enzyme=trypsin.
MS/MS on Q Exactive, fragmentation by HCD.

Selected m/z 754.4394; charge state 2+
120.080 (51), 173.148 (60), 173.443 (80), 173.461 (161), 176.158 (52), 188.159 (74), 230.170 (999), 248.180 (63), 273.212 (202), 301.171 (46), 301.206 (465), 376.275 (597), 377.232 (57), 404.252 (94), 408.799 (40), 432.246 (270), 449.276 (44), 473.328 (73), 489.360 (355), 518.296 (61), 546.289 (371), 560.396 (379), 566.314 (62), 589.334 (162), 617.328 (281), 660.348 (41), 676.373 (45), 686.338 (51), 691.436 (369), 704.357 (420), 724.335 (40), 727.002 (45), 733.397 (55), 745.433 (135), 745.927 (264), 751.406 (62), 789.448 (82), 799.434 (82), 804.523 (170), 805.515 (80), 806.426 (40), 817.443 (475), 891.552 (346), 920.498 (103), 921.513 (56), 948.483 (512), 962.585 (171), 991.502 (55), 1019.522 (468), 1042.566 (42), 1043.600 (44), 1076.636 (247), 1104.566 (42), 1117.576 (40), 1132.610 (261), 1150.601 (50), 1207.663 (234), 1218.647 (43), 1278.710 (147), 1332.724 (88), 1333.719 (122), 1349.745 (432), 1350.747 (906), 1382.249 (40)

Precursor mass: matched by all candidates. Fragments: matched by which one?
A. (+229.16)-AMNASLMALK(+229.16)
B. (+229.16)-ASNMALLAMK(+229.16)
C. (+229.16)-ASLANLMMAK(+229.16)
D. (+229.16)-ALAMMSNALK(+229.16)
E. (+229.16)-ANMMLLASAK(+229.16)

A, sequence (+229.16)-AMNASLMALK(+229.16).

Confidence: near certain
Peak assignments: 230.170 = intact tag, 376.275 = y1+, 948.483 = b7+, 817.443 = b6+, 1019.522 = b8+, 301.206 = b1+, 704.357 = b5+, 560.396 = y3+, 546.289 = b3+, 691.436 = y4+, 489.360 = y2+, 891.552 = y6+, 617.328 = b4+, 432.246 = b2+, 745.927 = p-NH3++, 1132.610 = b9+, 1076.636 = y8+, 1207.663 = y9+, 273.212 = a1+, 962.585 = y7+, 804.523 = y5+, 589.334 = a4+, 745.433 = p-H2O++, 404.252 = a2+, 799.434 = b6-H2O+, 789.448 = a6+, 518.296 = a3+, 686.338 = b5-H2O+